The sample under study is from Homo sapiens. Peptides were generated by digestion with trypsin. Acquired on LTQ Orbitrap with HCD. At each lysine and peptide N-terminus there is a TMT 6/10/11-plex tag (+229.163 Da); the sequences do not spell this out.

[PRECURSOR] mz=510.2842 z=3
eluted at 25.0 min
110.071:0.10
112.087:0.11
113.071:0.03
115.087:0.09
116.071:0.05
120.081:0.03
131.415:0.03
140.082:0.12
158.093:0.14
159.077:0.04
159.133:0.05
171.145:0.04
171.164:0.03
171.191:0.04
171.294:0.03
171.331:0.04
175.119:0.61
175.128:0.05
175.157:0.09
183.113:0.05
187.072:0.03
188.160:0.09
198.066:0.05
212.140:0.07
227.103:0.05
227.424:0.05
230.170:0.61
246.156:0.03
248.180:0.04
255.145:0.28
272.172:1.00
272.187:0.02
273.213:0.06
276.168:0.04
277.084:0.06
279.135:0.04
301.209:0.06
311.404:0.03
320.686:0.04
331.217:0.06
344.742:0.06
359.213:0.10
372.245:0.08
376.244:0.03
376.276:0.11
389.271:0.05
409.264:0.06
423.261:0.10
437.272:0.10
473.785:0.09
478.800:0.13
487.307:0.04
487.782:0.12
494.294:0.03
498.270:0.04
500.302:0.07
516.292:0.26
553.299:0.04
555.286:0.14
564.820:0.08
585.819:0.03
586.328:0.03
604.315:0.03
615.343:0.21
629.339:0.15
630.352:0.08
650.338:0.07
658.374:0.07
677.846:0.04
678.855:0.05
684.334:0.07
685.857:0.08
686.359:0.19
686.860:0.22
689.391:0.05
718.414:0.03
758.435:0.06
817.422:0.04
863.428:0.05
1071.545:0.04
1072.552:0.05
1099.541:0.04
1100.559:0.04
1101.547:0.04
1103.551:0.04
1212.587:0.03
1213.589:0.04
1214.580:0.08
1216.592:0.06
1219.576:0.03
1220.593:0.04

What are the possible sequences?
EKEEGPEPR [high]

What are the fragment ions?
ion	m/z
y1	175.119
y2	272.172
y4	498.270
y5	555.286
y6	684.334
y8 2+	585.819
b1	359.213
b3 2+	423.261
b4 2+	487.782
b5 2+	516.292
b6 2+	564.820
b7 2+	629.339
y1-NH3	158.093
y2-NH3	255.145
a1	331.217
R-NH3 immonium	112.087
cleaved tag	230.170

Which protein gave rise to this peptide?
Synaptotagmin-like protein 1 (SYTL1, Q8IYJ3), residues 130 to 138.

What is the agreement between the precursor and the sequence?
The calculated m/z is 510.2839, so the error is +0.6 ppm.

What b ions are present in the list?
b1, b3, b4, b5, b6 and b7.